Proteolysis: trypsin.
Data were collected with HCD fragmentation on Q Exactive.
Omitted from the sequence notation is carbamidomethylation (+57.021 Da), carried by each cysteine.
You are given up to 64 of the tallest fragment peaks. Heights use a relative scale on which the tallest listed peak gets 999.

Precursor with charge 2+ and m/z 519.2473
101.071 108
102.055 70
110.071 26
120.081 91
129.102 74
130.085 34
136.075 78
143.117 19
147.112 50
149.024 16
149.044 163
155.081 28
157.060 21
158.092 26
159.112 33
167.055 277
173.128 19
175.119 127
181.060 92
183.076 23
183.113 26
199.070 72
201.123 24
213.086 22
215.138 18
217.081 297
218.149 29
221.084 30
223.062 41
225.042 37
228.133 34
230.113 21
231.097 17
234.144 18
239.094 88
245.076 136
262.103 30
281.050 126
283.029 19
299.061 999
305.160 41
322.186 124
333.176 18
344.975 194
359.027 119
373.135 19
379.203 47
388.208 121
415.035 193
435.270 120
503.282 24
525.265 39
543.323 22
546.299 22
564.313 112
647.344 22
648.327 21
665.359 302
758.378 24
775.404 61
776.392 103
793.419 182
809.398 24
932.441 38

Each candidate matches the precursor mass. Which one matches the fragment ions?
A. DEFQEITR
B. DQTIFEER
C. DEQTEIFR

C, sequence DEQTEIFR. Matching the b and y ions to the spectrum gives 3 for A, 1 for B and 8 for C.

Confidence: high
Fragment ions: [(175.119, "y(1)"), (322.186, "y(2)"), (435.270, "y(3)"), (564.313, "y(4)"), (665.359, "y(5)"), (793.419, "y(6)"), (245.076, "b(2)"), (373.135, "b(3)"), (158.092, "y(1)-NH3"), (305.160, "y(2)-NH3"), (546.299, "y(4)-H2O"), (647.344, "y(5)-H2O"), (648.327, "y(5)-NH3"), (775.404, "y(6)-H2O"), (776.392, "y(6)-NH3"), (388.208, "y(6)-H2O++"), (217.081, "a(2)"), (101.071, "immonium Q"), (102.055, "immonium E"), (120.081, "immonium F")]